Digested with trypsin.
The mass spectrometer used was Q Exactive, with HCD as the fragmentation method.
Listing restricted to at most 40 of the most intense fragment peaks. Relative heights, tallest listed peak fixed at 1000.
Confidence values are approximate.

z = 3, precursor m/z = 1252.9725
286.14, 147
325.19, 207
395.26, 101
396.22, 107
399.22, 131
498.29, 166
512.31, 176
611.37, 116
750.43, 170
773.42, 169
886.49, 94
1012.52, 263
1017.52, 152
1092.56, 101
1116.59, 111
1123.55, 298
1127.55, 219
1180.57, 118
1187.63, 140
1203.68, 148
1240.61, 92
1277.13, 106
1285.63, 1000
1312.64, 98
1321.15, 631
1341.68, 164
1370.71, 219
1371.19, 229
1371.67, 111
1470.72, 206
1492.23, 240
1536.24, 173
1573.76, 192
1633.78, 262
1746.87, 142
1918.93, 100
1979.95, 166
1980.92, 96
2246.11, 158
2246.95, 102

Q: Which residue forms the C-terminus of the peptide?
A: K (lysine).

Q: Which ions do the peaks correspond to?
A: internal-DGL = 286.14, internal-PLN = 325.19, internal-APLN = 396.22, b5 = 498.29, b6 = 611.37, y6 = 750.43, y8 = 1012.52, b9 = 1017.52, b10 = 1116.59, y19²⁺ = 1123.55, y9 = 1127.55, y20²⁺ = 1180.57, b11 = 1187.63, y10 = 1240.61, y22-NH3²⁺ = 1277.13, y22²⁺ = 1285.63, y23-NH3²⁺ = 1312.64, y23²⁺ = 1321.15, y11 = 1341.68, y24²⁺ = 1370.71, y12 = 1470.72, y26²⁺ = 1492.23, y27²⁺ = 1573.76, y13 = 1633.78, y14 = 1746.87, y16 = 1918.93, y19 = 2246.11

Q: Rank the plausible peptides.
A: {"ILVDGLYNEVAPLNPTETALYETIDFDVNAYRK": "secure, 99%"}

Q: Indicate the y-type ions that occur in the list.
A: y6, y8, y9, y10, y11, y12, y13, y14, y16, y19, y20, y22, y23, y24, y26 and y27.